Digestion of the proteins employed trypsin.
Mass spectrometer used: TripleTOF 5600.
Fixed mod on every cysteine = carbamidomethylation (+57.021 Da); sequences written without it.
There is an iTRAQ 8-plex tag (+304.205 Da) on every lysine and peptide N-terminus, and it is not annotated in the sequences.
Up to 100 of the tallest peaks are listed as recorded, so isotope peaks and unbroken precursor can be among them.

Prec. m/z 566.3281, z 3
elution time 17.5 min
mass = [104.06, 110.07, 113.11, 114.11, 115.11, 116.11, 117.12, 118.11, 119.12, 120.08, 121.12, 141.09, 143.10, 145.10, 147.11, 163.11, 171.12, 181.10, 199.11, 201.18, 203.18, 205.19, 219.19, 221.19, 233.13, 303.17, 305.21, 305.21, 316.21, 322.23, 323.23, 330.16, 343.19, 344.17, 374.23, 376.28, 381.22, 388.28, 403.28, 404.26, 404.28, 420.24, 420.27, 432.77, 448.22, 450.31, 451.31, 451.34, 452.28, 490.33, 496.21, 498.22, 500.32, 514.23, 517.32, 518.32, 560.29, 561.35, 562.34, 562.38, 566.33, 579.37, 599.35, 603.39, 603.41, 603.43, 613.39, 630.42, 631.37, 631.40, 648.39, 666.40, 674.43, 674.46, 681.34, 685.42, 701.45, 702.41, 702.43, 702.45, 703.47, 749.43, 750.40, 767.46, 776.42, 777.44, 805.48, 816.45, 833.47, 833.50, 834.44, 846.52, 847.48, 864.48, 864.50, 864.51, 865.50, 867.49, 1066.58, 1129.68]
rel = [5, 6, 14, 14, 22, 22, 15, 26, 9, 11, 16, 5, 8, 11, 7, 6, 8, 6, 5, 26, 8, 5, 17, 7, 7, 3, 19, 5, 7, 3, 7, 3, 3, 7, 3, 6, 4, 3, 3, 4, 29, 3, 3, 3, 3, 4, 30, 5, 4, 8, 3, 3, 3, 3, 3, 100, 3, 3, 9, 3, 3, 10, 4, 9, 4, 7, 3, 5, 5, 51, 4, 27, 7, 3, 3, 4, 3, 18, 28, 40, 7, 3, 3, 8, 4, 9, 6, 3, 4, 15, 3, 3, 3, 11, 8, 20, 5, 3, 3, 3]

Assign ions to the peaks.
y1 (451.31); y2 (579.37); y3 (666.40); y4 (767.46); y5 (864.51); y7 (1066.58); b1 (404.28); b2 (518.32); b3 (631.40); b4 (702.45); b5 (833.50); y2-NH3 (562.34); y3-H2O (648.39); y4-H2O (749.43); y5-NH3 (847.48); b2-H2O (500.32); b3-H2O (613.39); b4-NH3 (685.42); b5-NH3 (816.45); a1 (376.28); a2 (490.33); a3 (603.41); prec^3 (566.33); intact tag (305.21); reporter ion (113.11); reporter ion (114.11); reporter ion (115.11); reporter ion (116.11); reporter ion (117.12); reporter ion (118.11); reporter ion (119.12)

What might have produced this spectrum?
{"VNLAMPTSQK": "99%"}

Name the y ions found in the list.
y1, y2, y3, y4, y5 and y7.

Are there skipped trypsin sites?
It has none.

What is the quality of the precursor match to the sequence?
Theoretical m/z = 566.3340, thus error = -10.5 ppm.